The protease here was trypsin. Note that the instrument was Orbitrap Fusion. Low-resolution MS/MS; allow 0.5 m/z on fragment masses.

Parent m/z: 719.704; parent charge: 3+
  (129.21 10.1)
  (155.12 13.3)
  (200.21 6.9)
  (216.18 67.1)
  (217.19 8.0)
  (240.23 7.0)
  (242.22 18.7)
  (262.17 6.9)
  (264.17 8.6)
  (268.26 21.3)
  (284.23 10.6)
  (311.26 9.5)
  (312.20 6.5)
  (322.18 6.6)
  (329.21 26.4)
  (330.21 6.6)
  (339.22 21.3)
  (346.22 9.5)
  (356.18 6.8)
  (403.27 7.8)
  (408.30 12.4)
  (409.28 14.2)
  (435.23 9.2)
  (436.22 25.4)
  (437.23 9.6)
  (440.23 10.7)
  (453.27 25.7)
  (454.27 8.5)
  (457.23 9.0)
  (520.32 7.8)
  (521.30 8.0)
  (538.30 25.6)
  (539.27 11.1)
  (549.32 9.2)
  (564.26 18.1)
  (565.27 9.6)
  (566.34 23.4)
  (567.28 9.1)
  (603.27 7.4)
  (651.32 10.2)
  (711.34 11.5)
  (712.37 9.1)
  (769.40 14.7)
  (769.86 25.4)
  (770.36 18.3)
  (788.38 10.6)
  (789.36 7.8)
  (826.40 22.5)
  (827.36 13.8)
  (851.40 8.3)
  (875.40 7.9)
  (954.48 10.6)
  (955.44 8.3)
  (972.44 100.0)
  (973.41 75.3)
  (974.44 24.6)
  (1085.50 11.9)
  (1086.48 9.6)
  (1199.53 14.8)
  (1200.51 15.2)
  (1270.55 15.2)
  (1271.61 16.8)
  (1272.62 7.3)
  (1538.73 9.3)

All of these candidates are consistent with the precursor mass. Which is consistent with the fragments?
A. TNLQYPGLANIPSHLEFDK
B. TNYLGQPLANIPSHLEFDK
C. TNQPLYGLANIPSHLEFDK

A

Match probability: 99%
Fragment assignments: 129.21 -> y_1-H2O, 216.18 -> b_2, 262.17 -> y_2, 311.26 -> b_3-H2O, 329.21 -> b_3, 409.28 -> y_3, 440.23 -> b_4-NH3, 457.23 -> b_4, 520.32 -> y_4-H2O, 521.30 -> y_4-NH3, 538.30 -> y_4, 539.27 -> y_4 iso1, 603.27 -> b_5-NH3, 651.32 -> y_5, 769.86 -> y_14²⁺, 770.36 -> y_6-H2O, 788.38 -> y_6, 851.40 -> y_15²⁺, 875.40 -> y_7, 954.48 -> y_8-H2O, 972.44 -> y_8, 973.41 -> y_8 iso1, 1085.50 -> y_9, 1086.48 -> y_9 iso1, 1199.53 -> y_10, 1270.55 -> y_11